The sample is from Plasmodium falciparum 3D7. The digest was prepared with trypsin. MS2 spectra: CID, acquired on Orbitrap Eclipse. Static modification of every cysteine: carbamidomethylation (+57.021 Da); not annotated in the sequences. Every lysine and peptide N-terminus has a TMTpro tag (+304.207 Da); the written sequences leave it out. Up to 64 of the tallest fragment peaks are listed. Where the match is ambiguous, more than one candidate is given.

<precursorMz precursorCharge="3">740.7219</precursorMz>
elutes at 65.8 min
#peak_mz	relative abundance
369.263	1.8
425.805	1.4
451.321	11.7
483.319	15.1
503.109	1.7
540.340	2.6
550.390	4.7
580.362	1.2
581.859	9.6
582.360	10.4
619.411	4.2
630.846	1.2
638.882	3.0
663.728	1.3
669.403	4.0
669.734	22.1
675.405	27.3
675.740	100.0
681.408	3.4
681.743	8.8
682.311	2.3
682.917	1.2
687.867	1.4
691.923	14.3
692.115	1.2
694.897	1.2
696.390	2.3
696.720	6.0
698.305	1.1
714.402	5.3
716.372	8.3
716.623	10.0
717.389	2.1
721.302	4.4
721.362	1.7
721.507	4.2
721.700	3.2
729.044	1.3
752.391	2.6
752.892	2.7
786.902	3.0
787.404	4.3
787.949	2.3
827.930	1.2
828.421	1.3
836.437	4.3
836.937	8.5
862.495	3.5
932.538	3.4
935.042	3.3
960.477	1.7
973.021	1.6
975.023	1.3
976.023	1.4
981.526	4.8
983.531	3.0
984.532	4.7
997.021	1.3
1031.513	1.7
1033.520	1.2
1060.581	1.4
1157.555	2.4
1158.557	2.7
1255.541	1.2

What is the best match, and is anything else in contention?
KLDNT(ph)NES(ph)VK
Match confidence: high, 99%

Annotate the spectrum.
451.321 [y1], 550.390 [y2], 717.389 [y3], 960.477 [y5], 1255.541 [y7], 369.263 [b1(2+)], 425.805 [b2(2+)], 483.319 [b3(2+)], 540.340 [b4(2+)], 630.846 [b5(2+)], 687.867 [b6(2+)], 752.391 [b7(2+)], 619.411 [y3-H3PO4], 828.421 [y4-H2O], 862.495 [y5-H3PO4], 1157.555 [y7-H3PO4], 581.859 [b5-H3PO4(2+)], 638.882 [b6-H3PO4(2+)], 786.902 [b8-H3PO4(2+)], 836.437 [b9-H3PO4(2+)], 582.360 [b5-H3PO4(2+) 13C], 752.892 [b7(2+) 13C], 787.404 [b8-H3PO4(2+) 13C], 836.937 [b9-H3PO4(2+) 13C], 1158.557 [y7-H3PO4 13C]

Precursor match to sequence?
The theoretical value, m/z 740.7213, yields a relative error of +0.8 ppm.

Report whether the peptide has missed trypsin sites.
missed=1; after K1.